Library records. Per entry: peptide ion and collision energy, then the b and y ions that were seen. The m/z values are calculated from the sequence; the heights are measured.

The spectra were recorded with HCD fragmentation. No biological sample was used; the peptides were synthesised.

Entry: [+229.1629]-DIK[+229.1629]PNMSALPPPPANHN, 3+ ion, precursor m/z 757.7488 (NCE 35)
133.0608;4(y1) 270.1197;19(y2) 325.1562;3(y6^2) 345.1971;31(b1)
373.6826;6(y7^2) 384.1626;5(y3) 408.2732;11(b3^2) 422.2090;6(y8^2)
458.2812;7(b2) 513.8210;12(b5^2) 552.2525;7(y5) 579.3413;13(b6^2)
622.8573;50(b7^2) 649.3052;16(y6) 658.3759;100(b8^2) 714.9179;84(b9^2)
746.3580;14(y7) 763.4443;8(b10^2) 815.5391;10(b3) 843.4108;19(y8)
944.5420;3(b14^2) 1244.7073;4(b7) 1315.7444;7(b8) 1428.8285;9(b9)

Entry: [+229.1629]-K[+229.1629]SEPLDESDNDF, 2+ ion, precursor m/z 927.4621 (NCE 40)
166.0863;9(y1) 281.1132;7(y2) 564.8369;100(b6^2) 587.4281;29(b1)
629.3582;15(b7^2) 672.8742;3(b8^2) 674.4601;13(b2) 730.3877;10(b9^2)
787.4091;1(b10^2) 803.5027;25(b3) 900.5555;5(b4) 1013.6395;2(b5)
1128.6665;10(b6) 1257.7091;2(b7)

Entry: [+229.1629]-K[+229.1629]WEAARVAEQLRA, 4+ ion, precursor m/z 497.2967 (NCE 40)
246.1561;13(y2) 294.2177;20(b1^2) 359.2401;12(y3) 387.2574;15(b2^2)
400.9133;40(b6^3) 451.7787;65(b3^2) 457.6151;9(b8^3) 471.7776;5(y8^2)
487.2987;100(y4) 500.6293;45(b9^3) 507.2962;27(y9^2) 522.8157;35(b5^2)
542.8147;35(y10^2) 543.3156;68(b10^3) 581.0102;35(b11^3) 587.4281;3(b1)
607.3360;14(y11^2) 616.3413;49(y5) 687.3784;49(y6) 700.3757;23(y12^2)
786.4468;26(y7) 814.4697;5(b10^2)

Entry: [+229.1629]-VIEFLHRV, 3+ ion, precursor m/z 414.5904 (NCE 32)
118.0863;2(y1) 206.1268;24(y3^2) 262.6688;9(y4^2) 274.1874;11(y2)
329.2386;94(b1) 336.2030;3(y5^2) 411.2463;98(y3) 442.3227;56(b2)
524.3303;50(y4) 571.3653;100(b3) 671.3987;23(y5) 718.4337;32(b4)
800.4413;6(y6) 831.5178;2(b5)

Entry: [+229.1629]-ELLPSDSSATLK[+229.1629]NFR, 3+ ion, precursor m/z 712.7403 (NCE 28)
359.2128;20(b1) 472.2969;20(b2) 585.3809;60(b3) 626.8642;100(y9^2)
776.4200;60(y12^2) 884.4927;40(b6)

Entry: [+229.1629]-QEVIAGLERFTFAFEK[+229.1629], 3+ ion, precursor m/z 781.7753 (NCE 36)
120.0811;38(Imm-F) 326.6970;2(y3^2) 358.2288;68(b1) 376.2757;95(y1)
486.2736;5(y6^2) 487.2714;100(b2) 505.3183;50(y2) 586.3398;83(b3)
613.3588;55(b9^2) 637.8584;60(y8^2) 652.3867;70(y3) 686.8929;7(b10^2)
699.4238;75(b4) 702.3797;3(y9^2) 723.4238;78(y4) 737.4168;10(b11^2)
758.9217;5(y10^2) 770.4610;52(b5) 787.4324;23(y11^2) 810.9510;12(b12^2)
822.9510;40(y12^2) 827.4824;62(b6) 846.4695;20(b13^2) 870.4922;50(y5)
879.4930;45(y13^2) 920.0038;15(b14^2) 929.0272;55(y14^2) 940.5665;35(b7)
971.5400;42(y6) 984.5250;40(b15^2) 993.5485;100(y15^2) 1069.6091;32(b8)
1118.6084;37(y7) 1225.7102;2(b9) 1274.7095;2(y8) 1473.8263;2(b11)
1573.8575;2(y11) 1620.8947;2(b12) 1644.8947;3(y12) 1757.9788;2(y13)

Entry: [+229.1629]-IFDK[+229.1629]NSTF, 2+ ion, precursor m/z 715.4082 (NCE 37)
166.0863;3(y1) 267.1339;3(y2) 343.2543;66(b1) 481.8074;14(b4^2)
490.3227;30(b2) 538.8289;27(b5^2) 582.3448;31(b6^2) 605.3496;100(b3)
632.8687;19(b7^2) 825.4668;53(y5) 940.4937;18(y6) 1076.6505;1(b5)
1087.5621;46(y7)

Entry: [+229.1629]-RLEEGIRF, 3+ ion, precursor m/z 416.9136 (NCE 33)
166.0863;28(y1) 193.6393;37(b1^2) 250.1813;5(b2^2) 314.7026;43(b3^2)
322.1874;25(y2) 379.2239;100(b4^2) 407.7346;82(b5^2) 435.2714;10(y3)
464.2767;62(b6^2) 492.2929;99(y4) 621.3355;68(y5) 750.3781;19(y6)
814.4620;9(b5) 863.4622;11(y7)